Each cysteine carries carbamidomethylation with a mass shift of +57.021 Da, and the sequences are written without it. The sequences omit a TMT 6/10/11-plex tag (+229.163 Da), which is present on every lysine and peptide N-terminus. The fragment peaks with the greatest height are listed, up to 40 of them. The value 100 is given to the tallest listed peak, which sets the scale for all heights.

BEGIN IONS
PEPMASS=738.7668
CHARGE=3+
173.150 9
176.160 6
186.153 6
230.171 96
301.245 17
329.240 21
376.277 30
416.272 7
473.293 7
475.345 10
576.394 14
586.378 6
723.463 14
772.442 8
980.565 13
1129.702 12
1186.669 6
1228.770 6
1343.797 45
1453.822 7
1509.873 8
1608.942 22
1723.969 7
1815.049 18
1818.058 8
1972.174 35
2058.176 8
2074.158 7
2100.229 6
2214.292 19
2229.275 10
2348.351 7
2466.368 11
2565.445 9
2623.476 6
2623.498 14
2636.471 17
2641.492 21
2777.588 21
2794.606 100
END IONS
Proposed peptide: LLNQEKSELLVEQGR - possible
Fragment annotation:
ion	m/z
intact tag	230.171
b10-H2O	1608.942
precursor	2214.292

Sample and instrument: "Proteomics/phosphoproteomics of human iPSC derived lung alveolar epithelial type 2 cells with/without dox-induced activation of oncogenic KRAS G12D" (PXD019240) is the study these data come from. In terms of species, the sample is from Homo sapiens. Conditions of this sample: strain: iPSC line with NKX2-1 GFP and SFTPC tdTomato reporters; material: iPSC-derived alveolar epithelial type 2 cells; genotype: doxycycline-inducible KRAS G12D in AAVS1; extract: whole proteome; tmt mix: doxycycline vs vehicle. Peptides were generated by digestion with trypsin. Recorded on Q Exactive HF-X. These are deconvoluted peaks, so an ion of higher charge, the precursor included, can appear at its 1+ m/z.